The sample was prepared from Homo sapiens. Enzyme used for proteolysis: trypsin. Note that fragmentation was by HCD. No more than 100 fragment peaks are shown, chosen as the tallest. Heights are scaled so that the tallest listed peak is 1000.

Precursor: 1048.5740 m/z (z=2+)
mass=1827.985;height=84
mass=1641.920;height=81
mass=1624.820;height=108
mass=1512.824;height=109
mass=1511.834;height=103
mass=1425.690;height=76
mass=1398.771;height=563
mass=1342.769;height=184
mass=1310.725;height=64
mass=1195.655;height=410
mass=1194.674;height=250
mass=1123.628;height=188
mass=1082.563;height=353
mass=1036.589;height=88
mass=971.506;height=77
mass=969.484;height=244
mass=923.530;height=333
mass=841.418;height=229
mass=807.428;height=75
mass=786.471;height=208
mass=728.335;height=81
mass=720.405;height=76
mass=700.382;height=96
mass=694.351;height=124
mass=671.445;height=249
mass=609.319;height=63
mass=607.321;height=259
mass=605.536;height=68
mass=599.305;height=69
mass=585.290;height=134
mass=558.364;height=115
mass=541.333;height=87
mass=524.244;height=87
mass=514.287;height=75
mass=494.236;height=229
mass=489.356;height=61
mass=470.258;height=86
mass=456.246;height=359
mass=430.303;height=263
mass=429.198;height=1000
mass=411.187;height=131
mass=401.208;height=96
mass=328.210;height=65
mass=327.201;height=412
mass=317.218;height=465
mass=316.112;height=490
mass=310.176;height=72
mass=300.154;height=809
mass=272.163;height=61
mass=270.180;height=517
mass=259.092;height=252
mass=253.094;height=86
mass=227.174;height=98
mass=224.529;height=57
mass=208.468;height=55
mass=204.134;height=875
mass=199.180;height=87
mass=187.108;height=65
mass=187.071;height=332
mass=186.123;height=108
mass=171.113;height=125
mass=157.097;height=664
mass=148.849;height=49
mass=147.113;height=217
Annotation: 147.113 y1, 204.134 y2, 317.218 y3, 430.303 y4, 558.364 y5, 671.445 y6, 786.471 y7, 923.530 y8, 1194.674 y11, 1398.771 y13, 157.097 b1, 270.180 b2, 327.201 b3, 456.246 b4, 585.290 b5, 1425.690 b13, 186.123 y2-18, 187.108 y2-17, 541.333 y5-17, 171.113 int(LG), 187.071 int(GE), 199.180 int(LL-28), 227.174 int(LL), 253.094 int(HD), 259.092 int(EE), 300.154 int(LGE), 316.112 int(GEE), 429.198 int(LGEE), 470.258 int(DLQL), 494.236 int(HDLQ)
Top candidate: [Carbamyl]-ILGEELGFASLHDLQLLGK, probability 0.99
PTMs: carbamylation on the N-terminus; Chemical formula: C95H154N24O29; Theoretical neutral mass: 2095.1314 Da; Matched intensity: 70%; Cleavages seen: 15 of 18; Organism: Homo sapiens; Neutral mass: 2095.133 Da